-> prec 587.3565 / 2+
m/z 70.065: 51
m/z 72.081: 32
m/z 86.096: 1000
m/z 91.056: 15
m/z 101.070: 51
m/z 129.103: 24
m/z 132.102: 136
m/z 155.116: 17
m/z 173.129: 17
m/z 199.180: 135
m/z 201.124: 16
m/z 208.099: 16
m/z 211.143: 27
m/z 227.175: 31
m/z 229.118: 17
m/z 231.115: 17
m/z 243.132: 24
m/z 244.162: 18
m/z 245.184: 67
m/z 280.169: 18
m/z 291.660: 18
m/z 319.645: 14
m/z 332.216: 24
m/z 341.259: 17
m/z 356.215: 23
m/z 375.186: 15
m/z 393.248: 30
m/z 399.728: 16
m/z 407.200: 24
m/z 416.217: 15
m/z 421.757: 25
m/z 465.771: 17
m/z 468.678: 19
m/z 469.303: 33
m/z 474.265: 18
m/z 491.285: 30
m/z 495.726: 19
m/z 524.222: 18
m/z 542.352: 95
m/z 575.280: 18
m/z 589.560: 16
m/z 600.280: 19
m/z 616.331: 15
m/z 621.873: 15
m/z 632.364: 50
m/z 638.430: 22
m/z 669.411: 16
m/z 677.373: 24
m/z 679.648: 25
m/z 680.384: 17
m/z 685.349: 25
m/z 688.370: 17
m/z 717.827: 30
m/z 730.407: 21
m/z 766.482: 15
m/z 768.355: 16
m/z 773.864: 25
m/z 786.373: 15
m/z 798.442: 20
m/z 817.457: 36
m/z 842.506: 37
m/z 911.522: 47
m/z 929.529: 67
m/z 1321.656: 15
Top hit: LILEYPLSIL
ID confidence: 0.99
PTMs: none
Molecular formula: C58H96N10O15
Theoretical neutral mass: 1172.7057 Da
Share of listed intensity explained: 67%
From protein: OprD family porin (HU747_19385, A0ABR6VB70)
Position in protein: 425-434
Residues the ladder does not order: L3-E4, P6-L7
Explained peaks: 70.065 [imm P] | 86.096 [imm L/I] | 132.102 [y1] | 173.129 [int LS-CO] | 199.180 [a2] | 201.124 [int LS] | 211.143 [int PL] | 227.175 [b2] | 243.132 [int LE] | 245.184 [y2] | 332.216 [y3] | 356.215 [int ILE] | 469.303 [b4] | 542.352 [y5] | 632.364 [b5] | 842.506 [b7] | 911.522 [b8-H2O] | 929.529 [b8]

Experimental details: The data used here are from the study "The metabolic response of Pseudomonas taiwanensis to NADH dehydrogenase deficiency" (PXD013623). The sample derives from Pseudomonas taiwanensis. Sample details: strain: VLB120; material: cells. Enzyme: trypsin. Tandem mass spectra were obtained on 6550 iFunnel Q-TOF LC/MS.